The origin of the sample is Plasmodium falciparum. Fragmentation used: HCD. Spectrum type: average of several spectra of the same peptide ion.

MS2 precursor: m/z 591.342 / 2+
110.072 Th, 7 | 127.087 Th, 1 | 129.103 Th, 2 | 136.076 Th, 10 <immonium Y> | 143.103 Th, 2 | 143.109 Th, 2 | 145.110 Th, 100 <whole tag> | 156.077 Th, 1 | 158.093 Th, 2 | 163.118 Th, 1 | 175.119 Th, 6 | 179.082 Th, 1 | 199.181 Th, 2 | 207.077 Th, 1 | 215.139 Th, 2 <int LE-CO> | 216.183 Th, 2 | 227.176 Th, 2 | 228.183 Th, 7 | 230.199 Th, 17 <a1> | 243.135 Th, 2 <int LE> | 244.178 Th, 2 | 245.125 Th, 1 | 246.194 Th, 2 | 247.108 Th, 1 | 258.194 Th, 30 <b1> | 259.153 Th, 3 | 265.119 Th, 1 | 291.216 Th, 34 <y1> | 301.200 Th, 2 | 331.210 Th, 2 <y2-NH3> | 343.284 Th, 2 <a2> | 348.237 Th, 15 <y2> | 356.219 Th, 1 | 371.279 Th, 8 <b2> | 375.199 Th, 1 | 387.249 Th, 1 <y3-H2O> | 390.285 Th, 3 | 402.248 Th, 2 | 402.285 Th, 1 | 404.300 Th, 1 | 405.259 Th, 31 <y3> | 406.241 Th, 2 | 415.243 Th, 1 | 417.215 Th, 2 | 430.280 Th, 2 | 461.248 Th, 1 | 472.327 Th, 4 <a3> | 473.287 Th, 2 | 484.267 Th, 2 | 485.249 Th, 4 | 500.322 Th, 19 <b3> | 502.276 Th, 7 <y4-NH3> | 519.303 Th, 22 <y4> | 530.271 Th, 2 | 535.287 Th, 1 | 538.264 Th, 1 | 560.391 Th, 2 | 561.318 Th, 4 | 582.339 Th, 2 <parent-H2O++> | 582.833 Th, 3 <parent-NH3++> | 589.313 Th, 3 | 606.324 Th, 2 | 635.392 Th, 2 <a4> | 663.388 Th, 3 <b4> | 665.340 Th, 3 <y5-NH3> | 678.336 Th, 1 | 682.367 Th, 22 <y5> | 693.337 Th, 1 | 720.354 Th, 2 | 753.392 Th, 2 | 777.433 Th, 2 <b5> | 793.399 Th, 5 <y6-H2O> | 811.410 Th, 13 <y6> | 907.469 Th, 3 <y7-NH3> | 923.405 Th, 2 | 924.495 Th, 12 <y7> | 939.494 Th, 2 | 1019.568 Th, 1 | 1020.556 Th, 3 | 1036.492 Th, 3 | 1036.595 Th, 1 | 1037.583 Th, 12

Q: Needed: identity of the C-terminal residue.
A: Lysine [K].

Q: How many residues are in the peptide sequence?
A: 8 residues long.

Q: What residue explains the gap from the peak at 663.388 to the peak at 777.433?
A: A gap of 114.045 fits asparagine (N), residue mass 114.043.

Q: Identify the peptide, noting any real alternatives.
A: [+144.1021]-LLEYNGGK[+144.1021]
Reliability: almost certain, 99%